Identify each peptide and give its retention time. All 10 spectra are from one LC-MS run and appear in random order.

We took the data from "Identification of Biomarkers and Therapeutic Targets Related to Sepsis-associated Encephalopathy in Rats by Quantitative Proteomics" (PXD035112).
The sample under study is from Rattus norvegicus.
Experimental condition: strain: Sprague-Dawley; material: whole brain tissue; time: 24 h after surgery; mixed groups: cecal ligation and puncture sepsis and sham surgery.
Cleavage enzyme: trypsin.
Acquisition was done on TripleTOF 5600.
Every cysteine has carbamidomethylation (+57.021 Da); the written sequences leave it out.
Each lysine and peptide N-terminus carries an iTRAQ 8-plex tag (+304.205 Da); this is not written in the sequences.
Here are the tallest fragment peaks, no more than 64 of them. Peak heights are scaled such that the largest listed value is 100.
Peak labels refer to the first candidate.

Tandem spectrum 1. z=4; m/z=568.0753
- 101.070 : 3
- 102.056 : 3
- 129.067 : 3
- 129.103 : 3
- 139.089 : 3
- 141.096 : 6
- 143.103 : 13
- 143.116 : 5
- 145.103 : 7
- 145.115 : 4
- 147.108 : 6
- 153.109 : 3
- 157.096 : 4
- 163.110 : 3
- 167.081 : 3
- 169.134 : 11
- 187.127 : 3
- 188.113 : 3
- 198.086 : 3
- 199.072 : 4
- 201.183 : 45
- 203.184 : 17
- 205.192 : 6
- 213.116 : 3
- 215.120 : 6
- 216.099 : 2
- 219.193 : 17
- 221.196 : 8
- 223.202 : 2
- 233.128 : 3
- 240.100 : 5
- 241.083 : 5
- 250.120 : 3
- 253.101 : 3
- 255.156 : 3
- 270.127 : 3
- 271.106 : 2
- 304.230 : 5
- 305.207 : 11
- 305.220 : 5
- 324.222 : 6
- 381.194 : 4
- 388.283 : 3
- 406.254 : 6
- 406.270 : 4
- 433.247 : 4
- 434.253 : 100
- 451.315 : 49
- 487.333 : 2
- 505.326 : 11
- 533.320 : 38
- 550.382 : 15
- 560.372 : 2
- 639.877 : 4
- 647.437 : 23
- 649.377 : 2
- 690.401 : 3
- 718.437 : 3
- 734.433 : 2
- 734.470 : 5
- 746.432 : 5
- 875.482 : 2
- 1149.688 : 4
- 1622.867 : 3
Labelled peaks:
imm Q: 101.070
imm E: 102.056
y3++: 324.222
a1: 406.254
b1: 434.253
y1: 451.315
a2: 505.326
b2: 533.320
y2: 550.382
b6++: 639.877
y3: 647.437
internal SKE: 649.377
y4: 734.470
internal PSKE: 746.432
b5: 1149.688
b9: 1622.867
Candidate: EVPSKEEQSPVK
Assignment confidence: 0.99
RT: 7.7 min

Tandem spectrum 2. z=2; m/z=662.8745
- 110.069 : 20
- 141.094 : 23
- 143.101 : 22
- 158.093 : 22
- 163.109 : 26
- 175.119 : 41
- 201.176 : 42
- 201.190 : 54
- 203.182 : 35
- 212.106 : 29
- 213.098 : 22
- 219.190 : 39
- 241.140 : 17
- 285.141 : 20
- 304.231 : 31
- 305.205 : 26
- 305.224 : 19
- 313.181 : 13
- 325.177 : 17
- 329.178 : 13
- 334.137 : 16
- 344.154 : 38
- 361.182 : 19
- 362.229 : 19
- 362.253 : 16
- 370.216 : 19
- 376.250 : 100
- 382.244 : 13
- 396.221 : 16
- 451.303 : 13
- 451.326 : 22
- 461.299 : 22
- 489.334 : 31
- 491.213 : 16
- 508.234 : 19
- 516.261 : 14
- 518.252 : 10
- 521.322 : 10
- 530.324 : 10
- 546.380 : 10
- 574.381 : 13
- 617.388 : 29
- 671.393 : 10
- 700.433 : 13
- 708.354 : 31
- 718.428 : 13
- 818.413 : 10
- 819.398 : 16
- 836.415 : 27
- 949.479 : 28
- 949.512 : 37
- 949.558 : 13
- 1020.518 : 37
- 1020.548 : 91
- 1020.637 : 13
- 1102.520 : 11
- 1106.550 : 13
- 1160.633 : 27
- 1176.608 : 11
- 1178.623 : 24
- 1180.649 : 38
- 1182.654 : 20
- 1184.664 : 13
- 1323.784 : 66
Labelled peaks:
y1-NH3: 158.093
y1: 175.119
internal FGE: 334.137
y3-NH3: 344.154
y3: 361.182
b1: 376.250
b2: 489.334
b3: 617.388
b4-H2O: 700.433
y6: 708.354
b4: 718.428
y7-H2O: 818.413
y7-NH3: 819.398
y7: 836.415
y8: 949.512
Candidate: AIQTVFGER
Assignment confidence: 0.99
RT: 26.3 min

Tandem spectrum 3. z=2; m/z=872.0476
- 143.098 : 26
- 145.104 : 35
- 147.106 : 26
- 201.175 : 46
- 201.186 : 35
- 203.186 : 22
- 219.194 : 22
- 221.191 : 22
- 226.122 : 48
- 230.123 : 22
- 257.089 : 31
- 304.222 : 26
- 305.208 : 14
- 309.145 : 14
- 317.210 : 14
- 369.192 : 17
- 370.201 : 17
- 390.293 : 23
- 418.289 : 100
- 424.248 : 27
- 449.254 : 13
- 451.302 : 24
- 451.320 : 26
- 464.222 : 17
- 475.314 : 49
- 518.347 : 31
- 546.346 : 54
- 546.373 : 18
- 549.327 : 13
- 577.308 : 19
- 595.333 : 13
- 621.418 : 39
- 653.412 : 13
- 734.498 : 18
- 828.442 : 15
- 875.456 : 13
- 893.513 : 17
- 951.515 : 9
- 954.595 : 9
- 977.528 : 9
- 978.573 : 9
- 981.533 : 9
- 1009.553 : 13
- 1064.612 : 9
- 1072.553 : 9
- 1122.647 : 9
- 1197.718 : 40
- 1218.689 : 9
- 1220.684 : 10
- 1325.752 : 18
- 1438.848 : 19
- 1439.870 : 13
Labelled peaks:
cleaved tag: 305.208
a1: 390.293
b1: 418.289
y1: 451.320
internal PQTH: 464.222
b2: 475.314
a3: 518.347
b3: 546.346
internal PQTHL: 577.308
y3: 621.418
y4: 734.498
y6-H2O: 954.595
b7: 1009.553
b8: 1122.647
y8: 1197.718
y10: 1325.752
Candidate: LGAPQTHLGLK
Assignment confidence: 0.99
RT: 13.6 min

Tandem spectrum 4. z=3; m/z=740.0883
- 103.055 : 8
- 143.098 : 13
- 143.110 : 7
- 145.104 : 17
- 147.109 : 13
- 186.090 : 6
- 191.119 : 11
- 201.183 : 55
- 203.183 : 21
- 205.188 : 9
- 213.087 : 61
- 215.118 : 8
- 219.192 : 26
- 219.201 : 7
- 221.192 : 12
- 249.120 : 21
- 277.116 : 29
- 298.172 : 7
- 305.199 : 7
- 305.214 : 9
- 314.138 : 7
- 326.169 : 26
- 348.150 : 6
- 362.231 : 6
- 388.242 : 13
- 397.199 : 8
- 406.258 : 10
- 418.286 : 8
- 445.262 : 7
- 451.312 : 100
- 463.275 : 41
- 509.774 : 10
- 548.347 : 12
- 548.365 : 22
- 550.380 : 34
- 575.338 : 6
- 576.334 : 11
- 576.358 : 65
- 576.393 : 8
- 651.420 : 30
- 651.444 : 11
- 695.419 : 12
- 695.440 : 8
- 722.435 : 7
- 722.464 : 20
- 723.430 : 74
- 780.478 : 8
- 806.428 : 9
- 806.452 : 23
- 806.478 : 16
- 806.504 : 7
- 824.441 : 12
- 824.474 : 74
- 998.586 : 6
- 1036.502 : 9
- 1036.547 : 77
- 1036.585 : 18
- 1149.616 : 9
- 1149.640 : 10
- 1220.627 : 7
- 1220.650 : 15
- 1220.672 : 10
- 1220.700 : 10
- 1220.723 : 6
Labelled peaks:
internal PD: 213.087
internal FT: 249.120
internal FE: 277.116
internal PDL: 326.169
internal AFE: 348.150
b1: 406.258
b2-H2O: 445.262
y1: 451.312
b2: 463.275
a3: 548.365
y2: 550.380
b3: 576.358
y3: 651.444
y4: 722.464
b4: 723.430
b5-H2O: 806.478
b5: 824.474
y6: 998.586
b7: 1036.547
b8: 1149.640
b9: 1220.672
Candidate: TGLFTPDLAFEATVK
Assignment confidence: 0.99
RT: 51.3 min

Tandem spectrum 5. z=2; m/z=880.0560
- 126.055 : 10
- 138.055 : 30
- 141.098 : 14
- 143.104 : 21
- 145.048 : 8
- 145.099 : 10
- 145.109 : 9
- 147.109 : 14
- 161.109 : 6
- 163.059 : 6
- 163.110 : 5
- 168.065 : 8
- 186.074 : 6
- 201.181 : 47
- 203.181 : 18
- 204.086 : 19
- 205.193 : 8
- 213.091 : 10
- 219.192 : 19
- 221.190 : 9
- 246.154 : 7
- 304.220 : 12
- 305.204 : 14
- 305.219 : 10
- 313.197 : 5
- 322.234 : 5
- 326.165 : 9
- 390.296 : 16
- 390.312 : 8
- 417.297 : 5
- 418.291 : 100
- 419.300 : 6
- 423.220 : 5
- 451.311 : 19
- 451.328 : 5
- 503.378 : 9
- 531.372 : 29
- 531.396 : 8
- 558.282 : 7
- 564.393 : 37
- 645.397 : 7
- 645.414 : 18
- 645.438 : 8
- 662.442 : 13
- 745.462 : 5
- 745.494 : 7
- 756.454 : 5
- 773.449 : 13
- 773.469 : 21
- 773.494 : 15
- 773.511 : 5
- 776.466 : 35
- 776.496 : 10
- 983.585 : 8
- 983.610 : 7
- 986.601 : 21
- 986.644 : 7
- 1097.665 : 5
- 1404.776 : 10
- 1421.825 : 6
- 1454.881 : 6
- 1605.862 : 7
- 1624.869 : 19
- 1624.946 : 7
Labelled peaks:
internal LPD: 326.165
a1: 390.296
b1: 418.291
internal PLPD: 423.220
y1: 451.311
a2: 503.378
b2: 531.372
y2: 564.393
b3: 645.414
b4: 773.469
y4: 776.466
b6: 983.610
y6: 986.601
Candidate: LINQPLPDLK
Assignment confidence: 0.99
RT: 33.6 min

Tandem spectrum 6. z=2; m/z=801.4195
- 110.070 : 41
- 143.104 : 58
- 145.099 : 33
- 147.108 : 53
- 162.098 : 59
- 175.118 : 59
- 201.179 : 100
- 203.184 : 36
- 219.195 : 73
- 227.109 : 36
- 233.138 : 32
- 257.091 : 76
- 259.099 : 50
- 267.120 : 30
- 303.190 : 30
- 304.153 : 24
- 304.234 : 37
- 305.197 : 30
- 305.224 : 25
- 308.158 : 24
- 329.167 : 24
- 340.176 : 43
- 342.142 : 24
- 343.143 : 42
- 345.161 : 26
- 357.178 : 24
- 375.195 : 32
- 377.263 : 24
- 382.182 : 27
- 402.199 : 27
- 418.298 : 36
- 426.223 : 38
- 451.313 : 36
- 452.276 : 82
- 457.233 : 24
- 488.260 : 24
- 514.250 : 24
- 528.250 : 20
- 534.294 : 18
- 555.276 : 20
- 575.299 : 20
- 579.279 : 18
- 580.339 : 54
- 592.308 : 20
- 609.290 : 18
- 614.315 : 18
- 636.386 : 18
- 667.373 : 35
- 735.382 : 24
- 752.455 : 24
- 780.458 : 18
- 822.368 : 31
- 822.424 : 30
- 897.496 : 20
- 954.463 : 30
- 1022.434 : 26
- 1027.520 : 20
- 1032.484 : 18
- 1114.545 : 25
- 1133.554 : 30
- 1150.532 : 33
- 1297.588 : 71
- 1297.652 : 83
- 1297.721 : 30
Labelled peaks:
y1: 175.118
y3: 375.195
b1: 452.276
b2: 580.339
b3: 667.373
a4: 752.455
b4: 780.458
y7: 822.368
b6: 1027.520
b7: 1114.545
y10: 1150.532
Candidate: FQSLSCSLAER
Assignment confidence: 0.99
RT: 31.3 min

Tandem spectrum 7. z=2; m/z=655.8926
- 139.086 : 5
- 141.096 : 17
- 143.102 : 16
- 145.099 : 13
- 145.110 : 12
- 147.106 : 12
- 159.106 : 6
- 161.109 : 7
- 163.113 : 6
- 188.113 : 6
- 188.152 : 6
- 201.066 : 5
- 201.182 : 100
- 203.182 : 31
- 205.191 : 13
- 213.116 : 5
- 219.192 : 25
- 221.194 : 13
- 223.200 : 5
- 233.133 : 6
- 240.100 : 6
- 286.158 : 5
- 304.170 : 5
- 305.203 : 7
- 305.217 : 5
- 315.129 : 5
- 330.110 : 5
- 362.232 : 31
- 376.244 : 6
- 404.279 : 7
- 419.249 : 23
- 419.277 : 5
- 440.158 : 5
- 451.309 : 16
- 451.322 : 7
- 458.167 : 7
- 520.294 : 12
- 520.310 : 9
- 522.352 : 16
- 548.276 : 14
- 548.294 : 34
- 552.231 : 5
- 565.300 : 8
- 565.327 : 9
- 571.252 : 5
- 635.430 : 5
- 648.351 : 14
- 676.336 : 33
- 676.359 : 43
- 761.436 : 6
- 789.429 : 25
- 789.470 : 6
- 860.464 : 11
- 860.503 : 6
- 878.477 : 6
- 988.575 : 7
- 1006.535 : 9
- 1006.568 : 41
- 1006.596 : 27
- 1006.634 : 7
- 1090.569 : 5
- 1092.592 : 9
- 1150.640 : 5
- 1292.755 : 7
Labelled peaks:
internal GEQ: 315.129
b1: 362.232
b2: 419.249
y1: 451.322
a3: 520.310
y2: 522.352
b3: 548.294
y3: 635.430
b4: 676.359
a5: 761.436
b5: 789.429
b6: 860.464
Candidate: GGEQLAK
Assignment confidence: 0.98
RT: 6.8 min

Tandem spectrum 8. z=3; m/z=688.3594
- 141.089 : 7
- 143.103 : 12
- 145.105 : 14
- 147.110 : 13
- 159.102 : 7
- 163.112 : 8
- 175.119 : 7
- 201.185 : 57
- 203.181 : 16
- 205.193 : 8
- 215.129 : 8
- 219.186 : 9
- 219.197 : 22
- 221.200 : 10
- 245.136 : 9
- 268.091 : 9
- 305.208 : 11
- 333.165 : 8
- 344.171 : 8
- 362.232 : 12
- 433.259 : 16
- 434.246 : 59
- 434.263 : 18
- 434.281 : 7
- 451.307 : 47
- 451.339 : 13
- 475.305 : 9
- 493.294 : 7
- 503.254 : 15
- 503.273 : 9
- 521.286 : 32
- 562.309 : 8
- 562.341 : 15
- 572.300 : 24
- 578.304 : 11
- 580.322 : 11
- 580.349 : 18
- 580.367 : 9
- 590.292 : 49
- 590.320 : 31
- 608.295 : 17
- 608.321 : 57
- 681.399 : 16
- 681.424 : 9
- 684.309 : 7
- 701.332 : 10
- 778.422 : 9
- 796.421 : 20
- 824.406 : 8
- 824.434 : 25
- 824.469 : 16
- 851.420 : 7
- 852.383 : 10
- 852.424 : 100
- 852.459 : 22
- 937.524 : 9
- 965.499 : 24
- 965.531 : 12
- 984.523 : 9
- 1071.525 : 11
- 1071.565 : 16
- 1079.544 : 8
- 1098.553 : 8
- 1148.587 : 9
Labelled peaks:
b1: 434.263
a2: 493.294
b2-H2O: 503.273
b2: 521.286
y2-H2O: 562.341
a3: 580.322
y2: 580.367
b3-H2O: 590.320
b3: 608.321
y3: 681.399
y4-H2O: 778.422
y4: 796.421
b5: 852.424
a6: 937.524
b6: 965.531
y6: 984.523
y7: 1098.553
b8-H2O: 1148.587
Candidate: ESSPFINSTDTEK
Assignment confidence: 0.99
RT: 13.4 min

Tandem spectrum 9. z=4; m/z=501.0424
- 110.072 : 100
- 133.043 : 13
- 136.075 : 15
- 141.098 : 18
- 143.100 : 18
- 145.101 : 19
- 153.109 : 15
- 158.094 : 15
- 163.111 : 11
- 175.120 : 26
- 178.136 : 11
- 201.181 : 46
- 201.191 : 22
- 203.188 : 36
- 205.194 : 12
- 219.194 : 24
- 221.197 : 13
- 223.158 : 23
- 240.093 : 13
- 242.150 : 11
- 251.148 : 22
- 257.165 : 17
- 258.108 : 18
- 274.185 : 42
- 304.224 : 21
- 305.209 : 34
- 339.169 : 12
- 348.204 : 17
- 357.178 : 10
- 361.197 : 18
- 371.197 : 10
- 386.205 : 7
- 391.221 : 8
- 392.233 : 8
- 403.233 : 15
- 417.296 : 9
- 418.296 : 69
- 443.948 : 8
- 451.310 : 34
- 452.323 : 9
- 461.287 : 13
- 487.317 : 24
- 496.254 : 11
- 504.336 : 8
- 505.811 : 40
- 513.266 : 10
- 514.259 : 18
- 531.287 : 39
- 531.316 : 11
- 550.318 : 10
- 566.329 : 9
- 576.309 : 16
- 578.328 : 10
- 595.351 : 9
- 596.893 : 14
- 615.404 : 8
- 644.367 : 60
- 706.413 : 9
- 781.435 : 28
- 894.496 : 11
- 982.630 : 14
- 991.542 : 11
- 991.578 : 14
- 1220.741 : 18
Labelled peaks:
imm H: 110.072
imm C(cam): 133.043
y1-NH3: 158.094
y1: 175.120
internal LH-CO: 223.158
internal IQ: 242.150
internal LH: 251.148
y2-NH3: 257.165
internal QE: 258.108
y2: 274.185
internal QEV-H2O: 339.169
internal PLH: 348.204
internal QEV: 357.178
y3-NH3: 386.205
y6++: 391.221
y3: 403.233
b1: 418.296
internal PLHI: 461.287
b3++: 505.811
y4-NH3: 514.259
y4: 531.287
b2: 578.328
y5: 644.367
y6: 781.435
a3: 982.630
y8: 991.578
b5: 1220.741
Candidate: ICKPLHIQEVR
Assignment confidence: 0.99
RT: 11.7 min

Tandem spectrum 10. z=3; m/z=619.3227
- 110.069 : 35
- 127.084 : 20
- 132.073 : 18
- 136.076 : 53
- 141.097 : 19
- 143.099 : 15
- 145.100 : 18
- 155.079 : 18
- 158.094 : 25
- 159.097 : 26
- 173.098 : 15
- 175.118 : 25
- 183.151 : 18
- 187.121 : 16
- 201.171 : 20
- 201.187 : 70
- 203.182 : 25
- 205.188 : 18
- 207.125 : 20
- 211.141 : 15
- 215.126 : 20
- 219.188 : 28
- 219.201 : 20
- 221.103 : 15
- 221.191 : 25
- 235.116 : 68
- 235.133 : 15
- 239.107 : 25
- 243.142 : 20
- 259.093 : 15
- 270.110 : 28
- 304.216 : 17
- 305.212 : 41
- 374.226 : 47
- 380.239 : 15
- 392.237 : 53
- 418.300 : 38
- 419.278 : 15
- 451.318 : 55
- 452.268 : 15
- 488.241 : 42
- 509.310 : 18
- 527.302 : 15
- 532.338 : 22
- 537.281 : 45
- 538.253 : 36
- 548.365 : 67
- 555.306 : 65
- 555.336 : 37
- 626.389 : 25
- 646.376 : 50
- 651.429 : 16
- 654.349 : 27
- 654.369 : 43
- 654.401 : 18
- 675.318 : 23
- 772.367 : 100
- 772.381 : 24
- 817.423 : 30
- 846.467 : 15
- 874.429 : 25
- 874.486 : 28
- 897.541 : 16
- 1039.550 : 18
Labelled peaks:
imm H: 110.069
imm Y: 136.076
y1-NH3: 158.094
y1: 175.118
cleaved tag: 305.212
y4: 538.253
b2: 555.306
a3: 626.389
b3: 654.369
y5: 675.318
y6: 772.367
y9: 1039.550
Candidate: SYVYGPIPHTFDR
Assignment confidence: 0.99
RT: 24.0 min